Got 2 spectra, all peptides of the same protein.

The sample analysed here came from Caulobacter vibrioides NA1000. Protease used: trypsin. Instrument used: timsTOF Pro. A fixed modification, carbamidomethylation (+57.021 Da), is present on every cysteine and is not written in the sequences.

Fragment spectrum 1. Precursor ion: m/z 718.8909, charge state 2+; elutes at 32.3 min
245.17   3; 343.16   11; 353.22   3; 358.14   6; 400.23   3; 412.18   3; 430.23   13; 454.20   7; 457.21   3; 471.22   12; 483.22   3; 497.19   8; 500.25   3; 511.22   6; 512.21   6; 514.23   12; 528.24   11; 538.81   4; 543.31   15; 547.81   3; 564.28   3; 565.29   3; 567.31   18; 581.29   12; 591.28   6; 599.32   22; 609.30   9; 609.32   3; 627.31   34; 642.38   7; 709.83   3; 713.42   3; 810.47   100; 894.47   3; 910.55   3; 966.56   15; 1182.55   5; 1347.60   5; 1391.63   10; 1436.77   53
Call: LGGDQGVPAVIGEPK
Confidence in the match: 99%
Other candidates: none found
Matched peaks:
430.23 y4
543.31 y5
642.38 y6
713.42 y7
810.47 y8
966.56 y10
547.81 y11++
343.16 b4
471.22 b5
528.24 b6
627.31 b7
894.47 b10
538.81 y11-H2O++
454.20 b5-NH3
511.22 b6-NH3
609.30 b7-H2O
500.25 a6
599.32 a7
1436.77 precursor
358.14 int(GGDQ)
567.31 int(PAVIGE)

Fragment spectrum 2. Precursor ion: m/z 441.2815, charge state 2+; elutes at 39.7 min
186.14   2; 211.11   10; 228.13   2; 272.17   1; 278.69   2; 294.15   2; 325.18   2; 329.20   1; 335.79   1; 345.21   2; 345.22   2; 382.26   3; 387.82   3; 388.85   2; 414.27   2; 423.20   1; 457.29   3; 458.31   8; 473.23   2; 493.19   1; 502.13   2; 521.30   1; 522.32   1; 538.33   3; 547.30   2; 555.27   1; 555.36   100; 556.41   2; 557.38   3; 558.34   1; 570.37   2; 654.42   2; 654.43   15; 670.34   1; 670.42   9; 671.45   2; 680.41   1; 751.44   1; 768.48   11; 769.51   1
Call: LNVPLLGR
Confidence in the match: 99%
Other candidates: none found
Matched peaks:
345.22 y3
458.31 y4
555.36 y5
654.43 y6
768.48 y7
228.13 b2
538.33 y5-NH3
751.44 y7-NH3
211.11 b2-NH3

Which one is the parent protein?
Iron-sulfur cluster carrier protein (CCNA_02180, A0A0H3CBE0).

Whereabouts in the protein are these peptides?
LNVPLLGR (316-323), LGGDQGVPAVIGEPK (332-346).

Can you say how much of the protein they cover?
Of 366 residues, they cover 23 (6%).